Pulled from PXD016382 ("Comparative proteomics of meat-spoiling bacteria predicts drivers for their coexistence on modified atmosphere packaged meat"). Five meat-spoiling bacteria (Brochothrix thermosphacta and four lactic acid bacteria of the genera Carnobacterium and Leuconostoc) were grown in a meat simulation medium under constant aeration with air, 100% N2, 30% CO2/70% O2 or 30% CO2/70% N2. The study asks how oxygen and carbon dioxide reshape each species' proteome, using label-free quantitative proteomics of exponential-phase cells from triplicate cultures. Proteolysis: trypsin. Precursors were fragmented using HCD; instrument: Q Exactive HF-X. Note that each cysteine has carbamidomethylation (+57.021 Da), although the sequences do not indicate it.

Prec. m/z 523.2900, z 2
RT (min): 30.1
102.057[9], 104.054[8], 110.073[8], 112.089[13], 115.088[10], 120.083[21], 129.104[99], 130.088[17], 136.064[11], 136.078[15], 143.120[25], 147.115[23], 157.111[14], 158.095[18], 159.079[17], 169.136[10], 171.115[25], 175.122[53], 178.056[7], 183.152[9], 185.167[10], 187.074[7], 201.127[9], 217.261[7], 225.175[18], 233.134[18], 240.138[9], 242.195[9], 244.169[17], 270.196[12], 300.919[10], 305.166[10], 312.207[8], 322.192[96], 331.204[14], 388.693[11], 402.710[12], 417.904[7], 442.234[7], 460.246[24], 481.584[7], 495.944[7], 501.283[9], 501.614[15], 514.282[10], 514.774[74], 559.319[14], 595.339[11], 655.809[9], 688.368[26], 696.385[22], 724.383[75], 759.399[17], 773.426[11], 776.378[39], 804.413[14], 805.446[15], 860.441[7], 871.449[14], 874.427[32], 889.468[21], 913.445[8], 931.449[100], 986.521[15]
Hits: {"RLPNNEFR": "99%"}
Precursor mass error: +18.1 ppm
Share of listed intensity explained: 40%
Marked peaks:
Imm-E: 102.057
Imm-R-NH3: 112.089
Imm-F: 120.083
y1-H2O: 157.111
y1-NH3: 158.095
y1: 175.122
b2: 270.196
y2-NH3: 305.166
y2: 322.192
y6 2+: 388.693
parent-H2O 2+: 514.282
parent-NH3 2+: 514.774
b5: 595.339
a6: 696.385
b6: 724.383
y6: 776.378
b7: 871.449
y7: 889.468